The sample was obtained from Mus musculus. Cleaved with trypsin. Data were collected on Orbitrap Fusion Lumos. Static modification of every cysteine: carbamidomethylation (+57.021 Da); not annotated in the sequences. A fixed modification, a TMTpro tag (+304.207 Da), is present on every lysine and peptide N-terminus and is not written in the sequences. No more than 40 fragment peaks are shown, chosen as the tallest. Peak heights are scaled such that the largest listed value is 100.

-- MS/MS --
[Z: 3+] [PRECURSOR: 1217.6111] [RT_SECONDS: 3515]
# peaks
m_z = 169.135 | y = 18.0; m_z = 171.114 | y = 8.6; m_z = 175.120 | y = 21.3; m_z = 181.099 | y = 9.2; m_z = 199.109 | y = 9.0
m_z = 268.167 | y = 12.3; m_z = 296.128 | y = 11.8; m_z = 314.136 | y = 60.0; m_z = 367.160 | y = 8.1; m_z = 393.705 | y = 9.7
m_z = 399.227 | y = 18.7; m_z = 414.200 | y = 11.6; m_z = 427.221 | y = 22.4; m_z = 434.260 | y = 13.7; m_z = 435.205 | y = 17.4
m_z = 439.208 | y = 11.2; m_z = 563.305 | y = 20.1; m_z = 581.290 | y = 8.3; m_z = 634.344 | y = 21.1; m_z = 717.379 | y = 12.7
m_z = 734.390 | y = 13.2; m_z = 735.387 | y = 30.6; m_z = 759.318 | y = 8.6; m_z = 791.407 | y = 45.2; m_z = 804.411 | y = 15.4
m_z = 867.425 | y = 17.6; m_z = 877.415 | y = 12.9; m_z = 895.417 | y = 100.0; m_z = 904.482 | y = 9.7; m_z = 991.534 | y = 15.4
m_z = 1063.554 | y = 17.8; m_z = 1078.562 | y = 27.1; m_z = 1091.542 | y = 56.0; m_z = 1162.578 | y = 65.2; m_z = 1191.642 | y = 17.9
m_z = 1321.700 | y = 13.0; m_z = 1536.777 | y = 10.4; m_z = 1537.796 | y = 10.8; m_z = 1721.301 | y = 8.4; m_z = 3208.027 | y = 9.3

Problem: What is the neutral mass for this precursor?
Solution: 3649.811 Da, from (m/z − 1.00728) × 3.

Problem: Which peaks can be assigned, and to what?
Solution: {"b5": 895.417, "b8": 1162.578, "internal PTD": 314.136, "b7": 1091.542, "y7": 791.407, "b4": 735.387, "y10": 1078.562, "internal PTDL": 427.221, "y1": 175.120, "b3": 634.344, "b2": 563.305, "internal LPTS": 399.227, "y11": 1191.642, "y17-H2O 2+": 867.425, "y3": 435.205, "y9": 991.534, "y15 2+": 804.411, "b1": 434.260, "y6": 734.390, "b5-H2O": 877.415, "b4-H2O": 717.379, "internal PVA": 268.167, "internal PTD-H2O": 296.128, "internal PTSGA": 414.200, "y14": 1536.777, "y8": 904.482, "internal PT-H2O": 181.099, "internal PT": 199.109, "internal VA": 171.114}

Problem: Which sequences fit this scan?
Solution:
  EEATCPVAPTDLLPTSGASEEISSIGSLVMER - 0.99

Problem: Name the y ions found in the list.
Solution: y1, y3, y6, y7, y8, y9, y10, y11, y14 and y15.